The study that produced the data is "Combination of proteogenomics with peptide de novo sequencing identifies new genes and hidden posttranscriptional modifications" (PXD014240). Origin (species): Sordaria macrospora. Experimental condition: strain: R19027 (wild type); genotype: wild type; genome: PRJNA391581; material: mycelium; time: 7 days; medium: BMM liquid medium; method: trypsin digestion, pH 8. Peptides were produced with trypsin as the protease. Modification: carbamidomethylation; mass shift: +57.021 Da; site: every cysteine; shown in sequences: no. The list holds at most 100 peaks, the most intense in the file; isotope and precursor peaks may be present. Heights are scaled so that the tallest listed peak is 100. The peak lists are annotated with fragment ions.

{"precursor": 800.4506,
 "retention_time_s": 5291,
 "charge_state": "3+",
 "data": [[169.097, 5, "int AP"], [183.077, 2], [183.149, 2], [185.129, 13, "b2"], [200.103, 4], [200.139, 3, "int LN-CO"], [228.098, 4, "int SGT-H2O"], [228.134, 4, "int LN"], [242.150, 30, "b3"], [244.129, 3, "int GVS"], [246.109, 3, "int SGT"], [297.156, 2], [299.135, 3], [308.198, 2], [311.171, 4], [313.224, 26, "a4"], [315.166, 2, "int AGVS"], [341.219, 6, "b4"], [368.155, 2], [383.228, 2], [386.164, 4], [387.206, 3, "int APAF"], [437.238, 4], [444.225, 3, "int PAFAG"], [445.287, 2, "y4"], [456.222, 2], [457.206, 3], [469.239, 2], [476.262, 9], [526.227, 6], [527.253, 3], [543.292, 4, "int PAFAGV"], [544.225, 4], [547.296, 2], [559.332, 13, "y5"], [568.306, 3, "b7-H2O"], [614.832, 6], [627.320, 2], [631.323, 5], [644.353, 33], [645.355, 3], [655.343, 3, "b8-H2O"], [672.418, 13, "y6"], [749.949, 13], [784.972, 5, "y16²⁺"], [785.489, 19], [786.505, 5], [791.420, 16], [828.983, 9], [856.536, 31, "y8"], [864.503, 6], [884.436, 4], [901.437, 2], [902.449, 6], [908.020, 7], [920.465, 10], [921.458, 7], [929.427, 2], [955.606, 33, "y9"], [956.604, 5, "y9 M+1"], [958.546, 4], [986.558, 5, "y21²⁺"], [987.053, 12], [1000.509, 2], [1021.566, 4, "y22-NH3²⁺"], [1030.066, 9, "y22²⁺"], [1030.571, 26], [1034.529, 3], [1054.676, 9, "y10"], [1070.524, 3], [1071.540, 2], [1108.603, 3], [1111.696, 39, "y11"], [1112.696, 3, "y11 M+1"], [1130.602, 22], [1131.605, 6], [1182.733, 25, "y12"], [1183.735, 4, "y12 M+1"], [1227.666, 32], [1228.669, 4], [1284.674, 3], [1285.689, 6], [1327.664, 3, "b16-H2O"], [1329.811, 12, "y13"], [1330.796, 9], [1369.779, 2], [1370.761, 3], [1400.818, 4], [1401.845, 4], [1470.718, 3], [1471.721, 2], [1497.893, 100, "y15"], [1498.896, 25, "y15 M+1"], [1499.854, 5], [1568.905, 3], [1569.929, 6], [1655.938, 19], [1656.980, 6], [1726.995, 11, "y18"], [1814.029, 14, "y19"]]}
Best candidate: LAGVSGTSASAPAFAGVVALLNAARK
Estimated probability: 99%
Chemical formula: C106H179N31O32
Theoretical neutral mass: 2398.3332 Da
Precursor mass error: -1.4 ppm
Bond coverage: 17 of 25
Species: Sordaria macrospora
Measured neutral mass: 2398.330 Da
Stretches of unproven order: L1-A2, G6-T7, A9-S10, P12-A13, A19-L20, A23-K26